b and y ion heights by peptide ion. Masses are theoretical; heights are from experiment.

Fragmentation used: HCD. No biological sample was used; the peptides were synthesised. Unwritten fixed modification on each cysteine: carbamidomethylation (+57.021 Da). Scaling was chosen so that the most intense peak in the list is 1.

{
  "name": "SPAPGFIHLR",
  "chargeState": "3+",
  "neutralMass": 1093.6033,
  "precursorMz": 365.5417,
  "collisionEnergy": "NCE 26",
  "peak_mz": [175.119,185.092,213.135,256.129,269.677,288.203,343.211,353.182,371.722,410.203,420.248,425.262,455.767,460.753,504.293,538.346,557.272,670.356,685.414,742.436,839.489,910.526],
  "rel": [0.047,0.148,0.043,0.042,0.017,0.062,0.032,0.001,0.089,0.007,1.000,0.208,0.132,0.004,0.004,0.109,0.008,0.001,0.066,0.215,0.047,0.004],
  "assignment": ["y1","b2","y3^2","b3","y4^2","y2","y5^2","b4","y6^2","b5","y7^2","y3","y8^2","b9^2","y9^2","y4","b6","b7","y5","y6","y7","y8"]
}

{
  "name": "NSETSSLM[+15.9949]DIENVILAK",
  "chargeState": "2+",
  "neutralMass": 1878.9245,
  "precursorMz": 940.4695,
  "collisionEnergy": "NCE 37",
  "peak_mz": [147.113,202.082,218.150,331.125,331.234,432.173,444.318,519.205,543.386,581.313,657.429,786.472,899.556,1014.583,1161.618,1274.702,1361.734,1448.766],
  "rel": [0.498,1.000,0.717,0.617,0.718,0.165,0.538,0.033,0.162,0.068,0.214,0.382,0.198,0.286,0.175,0.118,0.039,0.044],
  "assignment": ["y1","b2","y2","b3","y3","b4","y4","b5","y5","y10^2","y6","y7","y8","y9","y10","y11","y12","y13"]
}

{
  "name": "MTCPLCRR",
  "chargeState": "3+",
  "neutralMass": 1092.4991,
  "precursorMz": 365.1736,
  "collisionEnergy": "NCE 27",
  "peak_mz": [175.119,233.095,246.129,302.671,331.220,351.197,431.213,481.737,491.251,604.335,701.388],
  "rel": [0.062,0.021,0.003,0.009,0.003,0.319,0.454,1.000,0.010,0.004,0.033],
  "assignment": ["y1","b2","y3^2","y4^2","y2","y5^2","y6^2","y7^2","y3","y4","y5"]
}

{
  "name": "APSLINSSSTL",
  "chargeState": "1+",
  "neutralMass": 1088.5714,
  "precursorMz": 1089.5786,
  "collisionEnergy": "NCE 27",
  "peak_mz": [169.097,233.150,256.129,320.182,369.213,407.214,482.297,494.246,596.340,608.289,683.372,721.373,770.404,834.457,857.436,921.489,958.484,1018.542],
  "rel": [0.056,0.035,0.160,0.037,0.781,0.039,1.000,0.066,0.723,0.360,0.461,0.266,0.307,0.107,0.234,0.042,0.298,0.188],
  "assignment": ["b2","y2","b3","y3","b4","y4","b5","y5","b6","y6","b7","y7","b8","y8","b9","y9","b10","y10"]
}

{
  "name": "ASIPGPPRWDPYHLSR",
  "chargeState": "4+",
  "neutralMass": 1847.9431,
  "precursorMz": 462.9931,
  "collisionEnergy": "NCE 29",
  "peak_mz": [159.076,175.119,256.651,258.142,262.151,272.160,338.182,369.213,375.235,386.709,442.895,475.246,494.253,512.294,526.604,558.951,564.299,615.312,663.839,675.357,712.365,740.876,772.410,789.402],
  "rel": [0.050,0.019,0.087,0.008,0.027,0.007,0.012,0.003,0.080,0.311,0.002,0.134,0.075,0.129,1.000,0.004,0.022,0.007,0.058,0.035,0.147,0.279,0.162,0.118],
  "assignment": ["b2","y1","y4^2","y6^3","y2","b3","y5^2","b4","y3","y6^2","y10^3","y11^3","y12^3","y4","y13^3","b15^3","y14^3","y9^2","y10^2","y5","y11^2","y12^2","y6","y13^2"]
}

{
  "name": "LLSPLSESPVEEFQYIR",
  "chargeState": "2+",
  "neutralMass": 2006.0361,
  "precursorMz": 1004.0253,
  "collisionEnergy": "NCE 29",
  "peak_mz": [175.119,227.175,288.203,314.207,451.266,524.344,579.325,590.803,726.393,827.451,847.425,855.436,890.941,984.479,1083.547,1180.600,1267.632,1396.674,1483.706,1693.843],
  "rel": [0.229,0.183,0.094,0.112,0.082,0.064,0.072,0.101,0.171,0.090,1.000,0.147,0.254,0.180,0.093,0.953,0.587,0.247,0.326,0.103],
  "assignment": ["y1","b2","y2","b3","y3","b5","y4","y9^2","y5","b8","y14^2","y6","y15^2","y7","y8","y9","y10","y11","y12","y14"]
}

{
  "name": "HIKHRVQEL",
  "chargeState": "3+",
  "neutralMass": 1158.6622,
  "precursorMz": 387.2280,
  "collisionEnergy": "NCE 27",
  "peak_mz": [132.102,251.150,336.706,386.240,450.270,455.267,514.791],
  "rel": [0.503,0.681,0.280,0.106,1.000,0.153,0.916],
  "assignment": ["y1","b2","b5^2","b6^2","b7^2","y7^2","b8^2"]
}

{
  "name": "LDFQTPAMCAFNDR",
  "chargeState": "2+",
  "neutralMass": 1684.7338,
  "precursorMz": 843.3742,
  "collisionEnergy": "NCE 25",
  "peak_mz": [175.119,229.118,290.146,376.187,404.189,504.245,541.231,551.257,591.755,605.293,622.294,655.784,702.346,729.319,773.383,782.325,786.832,904.423,913.365,984.403,1064.454,1081.455,1135.491,1182.503,1310.562,1457.630,1511.629,1572.657],
  "rel": [0.018,0.035,0.009,0.046,0.024,0.054,0.084,0.032,0.057,0.166,0.045,0.017,0.003,0.045,0.005,0.086,0.004,0.012,0.050,0.042,0.015,1.000,0.004,0.245,0.044,0.008,0.004,0.004],
  "assignment": ["y1","b2","y2","b3","y3","b4","y9^2","y4","y10^2","b5","y5","y11^2","b6","y12^2","b7","y6","y13^2","b8","y7","y8","b9","y9","b10","y10","y11","y12","b13","y13"]
}

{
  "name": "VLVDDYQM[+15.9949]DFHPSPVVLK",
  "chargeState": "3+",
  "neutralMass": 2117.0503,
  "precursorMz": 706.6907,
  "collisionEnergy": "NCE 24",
  "peak_mz": [147.113,213.160,260.197,312.228,359.265,370.239,427.255,438.769,512.303,542.282,555.386,569.816,642.419,643.334,705.345,707.363,739.471,788.895,830.869,833.404,846.409,876.530,880.403,903.922,953.456,1009.998,1023.599,1138.625,1285.661],
  "rel": [0.023,0.432,0.025,0.052,0.011,0.003,0.018,0.007,0.015,0.011,0.012,0.007,0.003,0.032,0.003,1.000,0.065,0.068,0.004,0.004,0.108,0.014,0.010,0.369,0.517,0.040,0.008,0.006,0.005],
  "assignment": ["y1","b2","y2","b3","y3","y7^2","b4","y8^2","y9^2","b5","y5","y10^2","y6","y11^2","b6","y12^2","y7","y13^2","b14^2","b7","y14^2","y8","b15^2","y15^2","y16^2","y17^2","y9","y10","y11"]
}